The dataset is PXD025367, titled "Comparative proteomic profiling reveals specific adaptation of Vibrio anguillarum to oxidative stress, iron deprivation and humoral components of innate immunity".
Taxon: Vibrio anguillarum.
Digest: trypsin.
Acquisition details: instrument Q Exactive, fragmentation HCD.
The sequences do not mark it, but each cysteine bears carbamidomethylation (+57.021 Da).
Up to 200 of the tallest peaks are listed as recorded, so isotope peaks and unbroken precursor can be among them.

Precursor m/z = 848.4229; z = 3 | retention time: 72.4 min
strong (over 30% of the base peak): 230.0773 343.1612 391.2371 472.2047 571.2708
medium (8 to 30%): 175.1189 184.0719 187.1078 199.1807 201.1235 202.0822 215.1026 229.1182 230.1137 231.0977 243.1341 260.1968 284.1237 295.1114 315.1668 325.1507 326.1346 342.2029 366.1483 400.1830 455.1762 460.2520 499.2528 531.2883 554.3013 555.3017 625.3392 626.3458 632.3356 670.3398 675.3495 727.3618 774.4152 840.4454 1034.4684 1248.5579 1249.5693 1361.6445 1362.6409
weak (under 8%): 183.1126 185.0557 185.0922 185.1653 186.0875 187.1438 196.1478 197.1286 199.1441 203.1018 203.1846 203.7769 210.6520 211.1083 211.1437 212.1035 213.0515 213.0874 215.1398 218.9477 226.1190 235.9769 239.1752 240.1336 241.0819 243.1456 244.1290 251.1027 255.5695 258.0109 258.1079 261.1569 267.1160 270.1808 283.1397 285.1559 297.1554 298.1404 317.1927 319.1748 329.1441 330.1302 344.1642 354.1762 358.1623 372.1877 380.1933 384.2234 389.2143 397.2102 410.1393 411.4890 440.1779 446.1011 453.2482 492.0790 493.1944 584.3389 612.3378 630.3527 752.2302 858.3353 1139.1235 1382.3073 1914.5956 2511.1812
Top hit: NDIEVVGINDLIDVDYMAYMLK - very high
Mods: none | Calculated monoisotopic mass: 2542.2335 Da | Mass error: +5.2 ppm | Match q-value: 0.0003
Assigned peaks: 187.1078 = DV-CO internal, 199.1441 = VV internal, 201.1235 = DI-CO internal, 202.0822 = a2, 213.0515 = b2-NH3, 215.1026 = DV internal, 215.1398 = IE-CO internal, 229.1182 = DI internal, 230.0773 = b2, 243.1341 = IE internal, 260.1968 = y2, 267.1160 = YM-CO internal, 270.1808 = VGI internal, 285.1559 = GIN internal, 295.1114 = YM internal, 315.1668 = a3, 325.1507 = b3-H2O, 326.1346 = b3-NH3, 330.1302 = DVD internal, 342.2029 = IEV internal, 343.1612 = b3, 344.1642 = b3 isotope, 358.1623 = DIE internal, 366.1483 = YMA internal, 384.2234 = VGIN internal, 391.2371 = y3, 400.1830 = GIND internal, 410.1393 = DYM internal, 455.1762 = b4-NH3, 472.2047 = b4, 493.1944 = DVDY internal, 554.3013 = y4, 555.3017 = y4 isotope, 571.2708 = b5, 625.3392 = y5, 626.3458 = y5 isotope, 670.3398 = b6, 727.3618 = b7, 840.4454 = b8, 1034.4684 = y8, 1248.5579 = y10, 1249.5693 = y10 isotope, 1361.6445 = y11, 1362.6409 = y11 isotope